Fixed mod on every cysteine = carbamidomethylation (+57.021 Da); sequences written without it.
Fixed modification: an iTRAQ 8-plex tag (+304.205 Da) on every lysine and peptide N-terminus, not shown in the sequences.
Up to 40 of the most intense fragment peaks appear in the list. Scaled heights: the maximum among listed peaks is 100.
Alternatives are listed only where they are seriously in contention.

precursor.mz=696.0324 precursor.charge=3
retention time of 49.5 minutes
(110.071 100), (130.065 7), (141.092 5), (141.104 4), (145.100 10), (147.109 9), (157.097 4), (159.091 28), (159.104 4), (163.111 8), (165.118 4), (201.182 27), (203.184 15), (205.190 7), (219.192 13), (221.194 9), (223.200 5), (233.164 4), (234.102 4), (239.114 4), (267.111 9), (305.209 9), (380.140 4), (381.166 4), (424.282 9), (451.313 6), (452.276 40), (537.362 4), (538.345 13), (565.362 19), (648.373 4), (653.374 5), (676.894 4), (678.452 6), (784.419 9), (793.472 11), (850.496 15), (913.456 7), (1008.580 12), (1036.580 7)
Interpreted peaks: 451.313 = y1, 538.345 = y2, 653.374 = y3, 784.419 = y4, 913.456 = y5, 452.276 = b1, 565.362 = b2, 678.452 = b3, 793.472 = b4, 850.496 = b5, 1036.580 = b6, 424.282 = a1, 537.362 = a2, 1008.580 = a6, 381.166 = int(GWH), 110.071 = imm. H, 159.091 = imm. W, 305.209 = tag ion
Sequences that fit:
* FILDGWHEMDSK - 99%
Modified residues: only the fixed ones
Calculated mass: 2085.0815 Da
Explained intensity: 65%
Bonds covered: 11 of 11

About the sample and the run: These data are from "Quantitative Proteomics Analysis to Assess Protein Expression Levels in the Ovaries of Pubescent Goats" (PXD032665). Species: Capra hircus. The enzyme used for digestion was trypsin. The instrument was Q Exactive HF.